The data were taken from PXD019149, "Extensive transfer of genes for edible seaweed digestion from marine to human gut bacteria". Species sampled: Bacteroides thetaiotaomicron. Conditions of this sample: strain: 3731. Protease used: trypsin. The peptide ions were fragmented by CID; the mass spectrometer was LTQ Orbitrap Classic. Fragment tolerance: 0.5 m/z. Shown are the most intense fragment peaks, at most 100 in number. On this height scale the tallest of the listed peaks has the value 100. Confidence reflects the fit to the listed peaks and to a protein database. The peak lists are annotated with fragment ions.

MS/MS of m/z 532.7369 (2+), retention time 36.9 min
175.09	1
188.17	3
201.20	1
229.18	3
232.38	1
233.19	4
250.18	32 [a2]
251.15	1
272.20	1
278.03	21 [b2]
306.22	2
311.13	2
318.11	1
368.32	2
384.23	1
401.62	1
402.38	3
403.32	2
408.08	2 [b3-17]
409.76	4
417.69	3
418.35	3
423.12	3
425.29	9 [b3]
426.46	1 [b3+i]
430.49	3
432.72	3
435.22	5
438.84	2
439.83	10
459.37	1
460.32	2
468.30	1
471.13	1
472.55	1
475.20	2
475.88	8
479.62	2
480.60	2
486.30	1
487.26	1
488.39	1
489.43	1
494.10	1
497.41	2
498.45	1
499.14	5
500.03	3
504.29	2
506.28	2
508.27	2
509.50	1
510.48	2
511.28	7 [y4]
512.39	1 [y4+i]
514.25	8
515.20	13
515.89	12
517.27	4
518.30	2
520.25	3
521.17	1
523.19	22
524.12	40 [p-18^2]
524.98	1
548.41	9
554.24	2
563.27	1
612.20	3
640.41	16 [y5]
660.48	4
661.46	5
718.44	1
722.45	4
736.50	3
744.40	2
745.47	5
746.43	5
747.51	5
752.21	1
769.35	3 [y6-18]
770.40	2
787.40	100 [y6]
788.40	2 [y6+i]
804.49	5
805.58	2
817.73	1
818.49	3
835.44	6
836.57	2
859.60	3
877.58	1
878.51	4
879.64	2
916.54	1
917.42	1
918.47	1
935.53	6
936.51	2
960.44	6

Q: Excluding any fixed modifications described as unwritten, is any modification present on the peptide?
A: Negative.

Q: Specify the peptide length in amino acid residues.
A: 8 amino acid residues.

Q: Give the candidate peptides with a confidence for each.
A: NYFENSYK (98%)

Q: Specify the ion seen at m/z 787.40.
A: The ion y6 accounts for m/z 787.40: the last 6 residues (FENSYK), charge 1+.

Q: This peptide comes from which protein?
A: BlaI/MecI/CopY family transcriptional regulator (DW011_22300, A0A0N7I9H1), residues 84 to 91 (not unique: other genes encoding it, 3).